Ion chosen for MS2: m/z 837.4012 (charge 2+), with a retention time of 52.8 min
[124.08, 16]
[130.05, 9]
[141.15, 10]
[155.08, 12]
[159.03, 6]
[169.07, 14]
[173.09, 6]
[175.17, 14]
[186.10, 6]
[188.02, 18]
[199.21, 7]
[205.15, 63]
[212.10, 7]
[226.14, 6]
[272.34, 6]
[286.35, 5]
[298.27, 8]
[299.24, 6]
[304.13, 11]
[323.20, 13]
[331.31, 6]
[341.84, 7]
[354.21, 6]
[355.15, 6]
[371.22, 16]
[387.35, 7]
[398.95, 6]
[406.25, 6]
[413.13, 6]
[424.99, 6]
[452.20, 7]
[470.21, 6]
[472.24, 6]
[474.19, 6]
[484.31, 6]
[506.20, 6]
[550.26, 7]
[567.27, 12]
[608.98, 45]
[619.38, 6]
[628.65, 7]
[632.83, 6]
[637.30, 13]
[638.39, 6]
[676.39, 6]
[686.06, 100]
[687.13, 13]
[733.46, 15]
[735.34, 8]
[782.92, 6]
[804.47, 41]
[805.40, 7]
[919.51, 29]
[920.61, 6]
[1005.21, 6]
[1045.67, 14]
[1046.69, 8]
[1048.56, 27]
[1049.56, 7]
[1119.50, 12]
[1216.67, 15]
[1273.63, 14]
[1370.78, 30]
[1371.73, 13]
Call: GM(ox)VPGPAEDAGGFTPVR, probability 0.99
Chemical formula: C72H112N20O24S; Calculated monoisotopic mass: 1672.7879 Da; Explained intensity: 62%; Bonds covered: 14 of 16; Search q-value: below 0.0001; Protein's organism: Mycolicibacterium smegmatis; Order not shown by the fragments: G1-M2, P15-V16
Peaks accounted for: 686.06: y14++ | 205.15: b2 | 608.98: y12++ | 804.47: y8 | 1370.78: y14 | 919.51: y9 | 1048.56: y10 | 371.22: y3 | 733.46: y7 | 1216.67: y12 | 1273.63: y13 | 175.17: y1 | 637.30: y13++ | 1371.73: y14 iso1 | 1119.50: y11 | 304.13: b3 | 735.34: y15++ | 805.40: y8 iso1 | 1049.56: y10 iso1 | 354.21: y3-NH3 | 676.39: y6 | 920.61: y9 iso1 | 619.38: y5 | 472.24: y4

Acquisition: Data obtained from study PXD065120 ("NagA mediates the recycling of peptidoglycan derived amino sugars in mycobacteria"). The sample originates from Mycolicibacterium smegmatis. Experimental condition: material: whole cells; medium: Middlebrook 7H9; time: mid-exponential phase (OD600 0.8); genotype: wild type. Enzyme: trypsin. Source instrument: Orbitrap Fusion. Fragment tolerance: 0.5 m/z.